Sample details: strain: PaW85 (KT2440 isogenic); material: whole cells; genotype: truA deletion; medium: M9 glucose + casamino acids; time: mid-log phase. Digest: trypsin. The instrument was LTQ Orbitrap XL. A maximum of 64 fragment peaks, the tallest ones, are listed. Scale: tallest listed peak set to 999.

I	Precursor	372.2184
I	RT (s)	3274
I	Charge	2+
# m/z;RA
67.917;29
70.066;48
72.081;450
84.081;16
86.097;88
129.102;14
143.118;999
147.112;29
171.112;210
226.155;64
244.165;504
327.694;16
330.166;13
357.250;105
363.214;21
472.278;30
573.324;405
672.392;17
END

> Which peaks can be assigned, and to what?
y1 +K (147.11), y2 +P (244.17), y3 +L (357.25), y4 +D (472.28), y5 +T (573.32), y6 +V (672.39), b2 +AV (171.11), y1-18 (129.10), y2-18 (226.16), y6-18^2 (327.69), a2 (143.12), prec-18^2 (363.21), TDL internal (330.17), immonium P (70.07), immonium V (72.08), immonium K-17 (84.08), immonium L/I (86.10)

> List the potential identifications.
AVTDLPK, probability 99%

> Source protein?
Small ribosomal subunit protein uS8 (rpsH, Q88QM1), residues 88 to 94.

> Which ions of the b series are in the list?
b2.

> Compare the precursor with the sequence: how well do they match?
Referenced to the computed m/z of 372.2185, the error is -0.3 ppm.